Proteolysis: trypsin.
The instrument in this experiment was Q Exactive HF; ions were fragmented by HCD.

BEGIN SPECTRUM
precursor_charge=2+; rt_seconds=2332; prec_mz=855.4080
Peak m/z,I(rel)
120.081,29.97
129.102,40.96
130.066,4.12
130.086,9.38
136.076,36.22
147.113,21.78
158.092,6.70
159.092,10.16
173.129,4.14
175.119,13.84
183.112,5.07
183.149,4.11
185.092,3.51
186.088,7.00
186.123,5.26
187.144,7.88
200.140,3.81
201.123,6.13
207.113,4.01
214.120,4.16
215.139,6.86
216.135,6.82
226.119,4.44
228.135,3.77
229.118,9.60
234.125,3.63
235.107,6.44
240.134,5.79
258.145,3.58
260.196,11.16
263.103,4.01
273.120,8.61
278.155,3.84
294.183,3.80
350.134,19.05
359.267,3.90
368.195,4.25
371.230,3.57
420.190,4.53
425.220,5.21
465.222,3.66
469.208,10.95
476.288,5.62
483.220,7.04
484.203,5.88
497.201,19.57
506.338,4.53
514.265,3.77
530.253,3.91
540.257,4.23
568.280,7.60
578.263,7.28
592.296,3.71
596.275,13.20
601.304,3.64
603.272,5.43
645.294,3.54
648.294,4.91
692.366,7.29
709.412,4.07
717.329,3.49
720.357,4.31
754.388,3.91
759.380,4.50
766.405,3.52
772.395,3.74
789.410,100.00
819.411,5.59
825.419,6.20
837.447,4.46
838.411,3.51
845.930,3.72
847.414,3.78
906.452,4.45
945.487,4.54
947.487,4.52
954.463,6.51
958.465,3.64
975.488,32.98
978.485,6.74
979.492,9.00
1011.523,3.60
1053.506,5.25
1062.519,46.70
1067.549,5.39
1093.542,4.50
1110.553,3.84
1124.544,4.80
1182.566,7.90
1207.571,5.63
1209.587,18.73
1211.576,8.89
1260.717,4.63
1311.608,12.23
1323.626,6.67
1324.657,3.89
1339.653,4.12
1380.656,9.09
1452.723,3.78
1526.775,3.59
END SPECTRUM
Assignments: 175.119 (y1 +R), 789.410 (y7), 975.488 (y8 +W), 1062.519 (y9 +S), 1209.587 (y10 +F), 1323.626 (y11 +N), 1380.656 (y12 +G), 229.118 (b2 +LD), 648.294 (b6), 158.092 (y1-NH3), 958.465 (y8-NH3), 483.220 (b5-H2O), 484.203 (b5-NH3), 201.123 (a2), 273.120 (int TGN), 420.190 (int TGNF), 120.081 (imm(F)), 159.092 (imm(W))
Putative IDs:
* LDTGNFSWPSETVTR | 99%
Modified residues: none
Chemical formula: C75H112N20O26
Precursor mass error: -2.5 ppm
Backbone bonds with an ion: 8 of 14
Measured neutral mass: 1708.801 Da
Stretches of unproven order: L1-D2, P9-T14